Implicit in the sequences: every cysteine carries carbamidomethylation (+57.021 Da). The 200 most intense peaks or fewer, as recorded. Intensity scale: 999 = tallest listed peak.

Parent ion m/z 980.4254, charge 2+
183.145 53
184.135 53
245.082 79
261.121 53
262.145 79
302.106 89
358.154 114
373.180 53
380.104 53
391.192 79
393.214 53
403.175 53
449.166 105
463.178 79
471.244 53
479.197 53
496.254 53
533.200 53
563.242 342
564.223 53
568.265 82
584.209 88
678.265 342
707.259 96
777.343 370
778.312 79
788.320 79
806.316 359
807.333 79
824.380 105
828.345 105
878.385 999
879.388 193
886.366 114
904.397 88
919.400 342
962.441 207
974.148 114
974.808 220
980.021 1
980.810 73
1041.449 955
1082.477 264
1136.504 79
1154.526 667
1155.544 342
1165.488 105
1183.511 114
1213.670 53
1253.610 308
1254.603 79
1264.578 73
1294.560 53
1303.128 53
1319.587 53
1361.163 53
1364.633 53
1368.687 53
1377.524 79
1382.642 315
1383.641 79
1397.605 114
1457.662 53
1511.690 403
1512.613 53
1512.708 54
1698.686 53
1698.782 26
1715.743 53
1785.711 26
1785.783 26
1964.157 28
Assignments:
y2: 262.145
y3-H2O: 373.180
y3: 391.192
b4: 449.166
int. EGFE: 463.178
int. EEVL: 471.244
y5: 563.242
y6: 678.265
b6: 707.259
y7: 777.343
b7-H2O: 788.320
b7: 806.316
y8: 878.385
y8 13C: 879.388
b8: 919.400
y9: 1041.449
b9: 1082.477
y10-H2O: 1136.504
y10: 1154.526
b10-H2O: 1165.488
b10: 1183.511
y11: 1253.610
y11 13C: 1254.603
b11-H2O: 1264.578
y12-H2O: 1364.633
y12: 1382.642
y12 13C: 1383.641
b12: 1397.605
y13: 1511.690
b15: 1698.686
y15: 1715.743
b16: 1785.711
Peptide: DEGFEEVLYTVDGDESR
Estimated probability: 99%
Calculated mass: 1958.8381 Da; Precursor error: -1.0 ppm; Matched intensity: 70%; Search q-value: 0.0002; Observed mass: 1958.836 Da; Residues whose order the peaks leave open: D1-E2, G3-F4, G13-D14

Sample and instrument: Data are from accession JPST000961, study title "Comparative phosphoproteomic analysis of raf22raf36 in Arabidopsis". The sample was sourced from Arabidopsis thaliana. Protease: trypsin. The spectra were recorded on TripleTOF 5600.